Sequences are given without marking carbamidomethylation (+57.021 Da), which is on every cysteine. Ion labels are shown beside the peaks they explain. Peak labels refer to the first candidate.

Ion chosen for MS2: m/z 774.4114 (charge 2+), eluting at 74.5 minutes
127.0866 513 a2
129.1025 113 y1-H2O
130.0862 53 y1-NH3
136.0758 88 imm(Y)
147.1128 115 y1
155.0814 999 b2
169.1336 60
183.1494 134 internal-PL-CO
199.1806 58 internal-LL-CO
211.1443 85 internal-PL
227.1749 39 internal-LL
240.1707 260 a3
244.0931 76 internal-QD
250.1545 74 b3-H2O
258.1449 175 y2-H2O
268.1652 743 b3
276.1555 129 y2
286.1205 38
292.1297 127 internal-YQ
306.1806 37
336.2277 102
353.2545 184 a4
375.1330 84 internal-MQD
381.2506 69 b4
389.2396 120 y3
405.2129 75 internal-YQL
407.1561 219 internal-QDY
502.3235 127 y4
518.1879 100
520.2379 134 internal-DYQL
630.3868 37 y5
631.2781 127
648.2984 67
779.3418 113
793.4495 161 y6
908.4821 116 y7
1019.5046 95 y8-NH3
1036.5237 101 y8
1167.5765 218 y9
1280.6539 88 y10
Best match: GPLLMQDYQLLEK, 0.99
PTMs: none
Formula: C70H114N16O21S
Calculated mass: 1546.8065 Da
Precursor error: +1.1 ppm
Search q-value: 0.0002
Neutral mass: 1546.808 Da
Order not fixed by the main ion series: G1-P2

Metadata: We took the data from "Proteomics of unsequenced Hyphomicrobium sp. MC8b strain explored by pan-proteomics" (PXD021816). The sample under study is from Hyphomicrobium sp. MC8b. Experimental condition: strain: MC8b; material: cells; medium: mineral minimal medium; time: exponential phase; genome: PRJEB40967. Proteolysis: trypsin. Source instrument: Q Exactive HF.